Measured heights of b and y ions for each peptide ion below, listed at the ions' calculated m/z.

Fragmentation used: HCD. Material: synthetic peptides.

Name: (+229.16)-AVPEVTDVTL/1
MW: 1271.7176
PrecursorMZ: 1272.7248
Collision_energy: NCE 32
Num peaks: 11
233.150 1 y2
301.207 49 b1
400.276 100 b2
497.328 1 b3
626.371 26 b4
725.440 16 b5
826.487 5 b6
873.456 5 y8
941.514 30 b7
1040.583 10 b8
1141.630 4 b9

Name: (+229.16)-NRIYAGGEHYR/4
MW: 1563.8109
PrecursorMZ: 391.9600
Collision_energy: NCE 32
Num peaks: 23
175.119 33 y1
221.107 5 y5+++
238.124 51 y3++
250.661 16 b2++
307.203 4 b3++
331.156 7 y5++
338.182 100 y2
344.213 4 b1
359.667 14 y6++
388.734 16 b4++
395.186 10 y7++
409.886 5 b9+++
424.253 15 b5++
452.764 23 b6++
475.241 40 y3
476.717 4 y8++
481.274 59 b7++
545.796 68 b8++
604.284 2 y4
661.305 4 y5
718.327 12 y6
789.364 10 y7
961.542 4 b7

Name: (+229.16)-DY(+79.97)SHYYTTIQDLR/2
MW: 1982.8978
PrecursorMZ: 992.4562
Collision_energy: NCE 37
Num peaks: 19
175.119 28 y1
288.203 100 y2
345.197 23 b1
403.230 4 y3
531.289 5 y4
569.726 3 b6++
588.227 7 b2
644.373 4 y5
675.259 5 b3
745.420 5 y6
812.318 16 b4
846.468 6 y7
975.381 9 b5
1009.531 10 y8
1138.444 5 b6
1172.595 8 y9
1309.654 4 y10
1396.686 3 y11
1696.709 4 b11

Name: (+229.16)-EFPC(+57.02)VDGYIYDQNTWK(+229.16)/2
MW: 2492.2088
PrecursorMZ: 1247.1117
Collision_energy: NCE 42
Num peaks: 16
359.213 100 b1
376.276 36 y1
506.281 45 b2
562.355 20 y2
603.334 4 b3
663.403 13 y3
763.365 12 b4
777.446 6 y4
862.433 3 b5
905.504 9 y5
977.460 14 b6
1020.531 4 y6
1034.481 7 b7
1183.594 4 y7
1197.545 5 b8
1310.629 1 b9

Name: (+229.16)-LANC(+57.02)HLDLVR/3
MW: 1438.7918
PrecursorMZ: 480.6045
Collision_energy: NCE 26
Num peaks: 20
175.119 20 y1
274.187 4 y2
343.254 4 b1
376.724 28 y6++
387.271 24 y3
413.216 76 b5++
414.291 7 b2
456.740 10 y7++
469.758 36 b6++
502.298 85 y4
527.271 51 b7++
528.334 31 b3
549.280 4 y9++
583.813 23 b8++
615.382 100 y5
633.347 10 b9++
688.365 59 b4
752.441 19 y6
825.424 5 b5
912.472 1 y7

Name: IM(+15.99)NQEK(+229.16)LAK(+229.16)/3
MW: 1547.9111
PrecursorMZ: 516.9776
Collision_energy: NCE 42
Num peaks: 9
261.127 8 b2
375.170 2 b3
376.276 100 y1
447.313 31 y2
459.331 25 y4++
523.852 21 y5++
560.397 19 y3
587.882 12 y6++
644.903 25 y7++

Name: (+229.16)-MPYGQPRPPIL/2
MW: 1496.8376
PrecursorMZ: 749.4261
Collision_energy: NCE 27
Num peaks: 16
342.239 1 y3
361.211 100 b1
439.292 22 y4
458.263 2 b2
530.284 16 b7++
569.324 8 y10++
621.327 3 b3
678.348 3 b4
683.879 14 b10++
692.445 10 y6
806.407 12 b5
820.504 1 y7
877.525 3 y8
1040.589 2 y9
1059.561 4 b7
1137.641 52 y10

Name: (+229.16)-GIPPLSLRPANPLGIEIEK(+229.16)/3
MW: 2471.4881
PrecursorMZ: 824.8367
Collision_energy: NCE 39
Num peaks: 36
253.163 2 y2++
287.192 69 b1
376.276 29 y1
400.276 100 b2
497.328 4 b3
505.318 15 y2
532.345 10 b8++
564.347 2 y8++
616.390 1 b10++
618.402 15 y3
673.411 6 b11++
705.414 1 y11++
707.465 6 b5
721.938 1 b12++
747.445 13 y4
778.480 2 b13++
783.464 1 y12++
794.497 4 b6
806.990 5 b14++
840.006 1 y13++
860.529 4 y5
863.532 3 b15++
883.522 3 y14++
907.581 3 b7
917.551 12 y6
928.054 7 b16++
940.064 1 y15++
984.596 2 b17++
988.591 8 y16++
1030.635 3 y7
1037.117 55 y17++
1049.117 4 b18++
1093.659 2 y18++
1127.687 11 y8
1241.730 1 y9
1409.820 6 y11

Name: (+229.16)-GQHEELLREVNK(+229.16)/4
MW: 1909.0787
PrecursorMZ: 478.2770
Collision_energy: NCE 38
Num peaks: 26
276.658 44 b3++
287.192 20 b1
341.180 29 b4++
376.276 20 y1
398.226 2 b8+++
405.701 29 b5++
415.250 100 b2
437.769 8 y5++
441.240 1 b9+++
462.243 12 b6++
490.319 25 y2
494.311 24 y6++
499.286 9 y10+++
512.277 1 b11+++
518.785 3 b7++
550.853 50 y7++
552.309 23 b3
589.387 9 y3
615.374 93 y8++
661.357 3 b9++
679.896 79 y9++
710.891 1 b10++
718.430 9 y4
748.425 3 y10++
767.912 3 b11++
810.394 1 b5

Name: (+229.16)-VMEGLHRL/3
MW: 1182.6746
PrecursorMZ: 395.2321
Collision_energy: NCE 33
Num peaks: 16
132.102 16 y1
213.135 43 y3++
269.677 7 y4++
288.203 19 y2
298.187 11 y5++
329.239 85 b1
425.262 100 y3
460.279 73 b2
526.797 7 b7++
538.346 15 y4
589.322 31 b3
595.367 38 y5
646.343 63 b4
724.410 10 y6
759.427 5 b5
855.451 4 y7

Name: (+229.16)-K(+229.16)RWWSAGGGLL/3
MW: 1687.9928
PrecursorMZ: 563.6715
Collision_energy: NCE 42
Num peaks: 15
132.102 51 y1
245.186 8 y2
294.218 1 b1++
372.268 8 b2++
416.250 2 y5
465.308 2 b3++
558.348 5 b4++
587.428 3 b1
601.864 11 b5++
637.382 6 b6++
665.893 15 b7++
694.404 61 b8++
722.914 100 b9++
779.456 2 b10++
1444.821 3 b9

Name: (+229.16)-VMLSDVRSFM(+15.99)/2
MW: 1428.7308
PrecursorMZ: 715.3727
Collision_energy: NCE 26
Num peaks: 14
166.053 14 y1
313.122 6 y2
329.239 17 b1
460.279 8 b2
515.799 6 b7++
559.315 8 b8++
573.363 6 b3
632.850 14 b9++
655.323 86 y5
660.395 3 b4
775.422 100 b5
857.382 3 y7
874.491 3 b6
1101.507 8 y9

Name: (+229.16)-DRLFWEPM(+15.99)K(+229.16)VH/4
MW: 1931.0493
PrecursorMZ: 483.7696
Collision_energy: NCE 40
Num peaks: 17
156.077 100 y1
251.153 10 b2++
255.145 9 y2
306.705 2 y3++
307.695 2 b3++
345.197 6 b1
381.229 7 b4++
428.749 2 y5++
474.269 19 b5++
538.790 61 b6++
559.978 5 b9+++
587.316 10 b7++
612.403 3 y3
660.834 1 b8++
761.451 1 b4
947.530 1 b5
1076.573 2 b6